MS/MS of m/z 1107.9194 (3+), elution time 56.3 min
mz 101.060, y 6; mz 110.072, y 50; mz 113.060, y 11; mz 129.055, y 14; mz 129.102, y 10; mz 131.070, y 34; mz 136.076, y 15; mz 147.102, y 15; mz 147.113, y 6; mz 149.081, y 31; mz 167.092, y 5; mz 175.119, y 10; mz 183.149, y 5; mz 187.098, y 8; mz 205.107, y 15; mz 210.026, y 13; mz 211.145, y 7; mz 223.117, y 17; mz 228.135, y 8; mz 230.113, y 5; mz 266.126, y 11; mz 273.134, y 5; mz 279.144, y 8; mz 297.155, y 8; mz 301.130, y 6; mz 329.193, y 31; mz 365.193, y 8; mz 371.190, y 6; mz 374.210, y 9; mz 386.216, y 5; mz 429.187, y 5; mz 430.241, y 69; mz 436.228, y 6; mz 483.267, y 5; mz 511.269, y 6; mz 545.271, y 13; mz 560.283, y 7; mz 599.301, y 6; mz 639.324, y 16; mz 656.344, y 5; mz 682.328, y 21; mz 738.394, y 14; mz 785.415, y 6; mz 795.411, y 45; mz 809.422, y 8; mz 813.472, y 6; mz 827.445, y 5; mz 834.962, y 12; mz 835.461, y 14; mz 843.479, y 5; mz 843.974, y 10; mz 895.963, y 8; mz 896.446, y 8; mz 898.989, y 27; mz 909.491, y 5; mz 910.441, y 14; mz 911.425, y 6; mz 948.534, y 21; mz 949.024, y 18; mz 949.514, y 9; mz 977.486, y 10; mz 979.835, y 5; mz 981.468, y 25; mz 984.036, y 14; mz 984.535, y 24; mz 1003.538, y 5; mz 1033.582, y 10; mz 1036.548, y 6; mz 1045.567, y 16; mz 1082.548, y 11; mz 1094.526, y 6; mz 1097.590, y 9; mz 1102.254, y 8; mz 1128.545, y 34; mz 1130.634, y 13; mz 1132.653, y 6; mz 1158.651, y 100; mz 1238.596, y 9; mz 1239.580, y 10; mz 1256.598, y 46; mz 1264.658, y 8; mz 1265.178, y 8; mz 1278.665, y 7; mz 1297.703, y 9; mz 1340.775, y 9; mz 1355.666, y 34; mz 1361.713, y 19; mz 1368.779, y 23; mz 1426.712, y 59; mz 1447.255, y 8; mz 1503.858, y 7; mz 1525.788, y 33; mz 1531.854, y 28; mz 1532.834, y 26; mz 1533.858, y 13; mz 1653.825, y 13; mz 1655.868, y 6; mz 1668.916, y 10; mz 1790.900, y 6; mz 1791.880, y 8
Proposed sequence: LKEREEFLIPIYHQVAVQFADLHDTPGR
Match confidence: 0.99
Modifications: none
Bonds covered: 19 of 27
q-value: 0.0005
Source protein: Acetyl-CoA carboxylase 1 (ACACA, Q13085)
Protein positions: 2168-2195
Stretches of unproven order: L1-E6, F7-L8, P10-I11, P26-G27
Labelled peaks:
y1	175.119
y3	329.193
y4	430.241
y5	545.271
y5^2+	273.134
y6	682.328
y7	795.411
y8	910.441
y9	981.468
y10	1128.545
y11	1256.598
y12	1355.666
y13	1426.712
y14	1525.788
y15	1653.825
y16	1790.900
y16^2+	895.963
y17^2+	977.486
y19^2+	1082.548
b6	785.415
b8	1045.567
b9	1158.651
b11	1368.779
b12	1531.854
b13	1668.916
b13^2+	834.962
b14^2+	898.989
b15^2+	948.534
b16^2+	984.036
b17^2+	1033.582
b18^2+	1097.590
y11-H2O	1238.596
y11-NH3	1239.580
a12	1503.858
prec-NH3^3+	1102.254
int. IP-CO	183.149
int. IP	211.145
int. QV	228.135
int. HQ	266.126
int. YH	301.130
int. HQV	365.193
int. PIY	374.210
int. YHQ	429.187
int. HQVA	436.228
int. PIYH	511.269
int. PIYHQ	639.324
int. PIYHQV	738.394
imm. H	110.072
imm. Y	136.076
b13^2+ isotope	835.461
b16^2+ isotope	984.535

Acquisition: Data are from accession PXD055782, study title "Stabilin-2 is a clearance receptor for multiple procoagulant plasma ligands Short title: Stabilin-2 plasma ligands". Source species: Homo sapiens. Sample conditions: material: cultured cells incubated with human plasma; treatment: human plasma and biotin (TurboID proximity labeling); extract: streptavidin pull-down of biotinylated proteins. Cleaved with trypsin. Spectra from Q Exactive, fragmentation method HCD.